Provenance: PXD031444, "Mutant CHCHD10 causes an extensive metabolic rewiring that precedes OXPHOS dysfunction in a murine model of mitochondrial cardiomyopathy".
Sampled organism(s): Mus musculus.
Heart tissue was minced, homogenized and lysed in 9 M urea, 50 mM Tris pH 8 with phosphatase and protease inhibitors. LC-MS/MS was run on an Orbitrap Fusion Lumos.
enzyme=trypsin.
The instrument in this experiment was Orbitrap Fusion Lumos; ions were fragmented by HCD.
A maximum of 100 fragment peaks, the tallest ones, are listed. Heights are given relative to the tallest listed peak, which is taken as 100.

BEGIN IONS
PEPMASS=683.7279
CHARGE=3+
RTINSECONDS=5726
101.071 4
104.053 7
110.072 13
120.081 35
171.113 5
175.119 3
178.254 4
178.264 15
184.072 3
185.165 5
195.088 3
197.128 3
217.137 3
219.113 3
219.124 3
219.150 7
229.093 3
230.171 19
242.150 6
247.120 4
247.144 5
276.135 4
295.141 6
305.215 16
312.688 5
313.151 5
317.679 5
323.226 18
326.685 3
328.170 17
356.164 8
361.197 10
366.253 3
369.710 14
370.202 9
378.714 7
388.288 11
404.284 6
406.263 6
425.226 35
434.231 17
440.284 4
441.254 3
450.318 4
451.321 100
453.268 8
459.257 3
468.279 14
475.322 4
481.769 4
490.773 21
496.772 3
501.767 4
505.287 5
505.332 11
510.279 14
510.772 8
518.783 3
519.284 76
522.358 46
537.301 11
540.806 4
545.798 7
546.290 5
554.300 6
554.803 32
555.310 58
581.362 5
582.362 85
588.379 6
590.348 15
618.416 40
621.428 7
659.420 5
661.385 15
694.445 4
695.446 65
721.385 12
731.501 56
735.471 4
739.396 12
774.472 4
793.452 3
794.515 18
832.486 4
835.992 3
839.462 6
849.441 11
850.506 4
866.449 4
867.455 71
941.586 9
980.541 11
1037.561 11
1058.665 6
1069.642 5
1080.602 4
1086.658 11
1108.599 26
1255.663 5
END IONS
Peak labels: {"451.321": "y1", "582.362": "y2", "695.446": "y3", "794.515": "y4", "941.586": "y5", "1069.642": "y7", "468.279": "b1", "555.310": "b2", "739.396": "b4", "867.455": "b5", "980.541": "b6", "1037.561": "b7", "1108.599": "b8", "1255.663": "b9", "537.301": "b2-H2O", "721.385": "b4-H2O", "849.441": "b5-H2O", "440.284": "a1", "839.462": "a5", "1080.602": "a8", "171.113": "internal IG", "219.113": "internal AF", "219.150": "internal FV-CO", "242.150": "internal QI", "247.144": "internal FV", "276.135": "internal GAF", "295.141": "internal PSQ-H2O", "313.151": "internal PSQ", "101.071": "immonium Q", "104.053": "immonium M", "120.081": "immonium F", "305.215": "tag ion"}
Candidate: (tmtpro)-YSPSQIGAFVLMK(tmtpro), probability 0.99
Theoretical neutral mass: 2048.1626 Da
Error: -0.3 ppm
Bonds covered: 11 of 12
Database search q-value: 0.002
Measured neutral mass: 2048.162 Da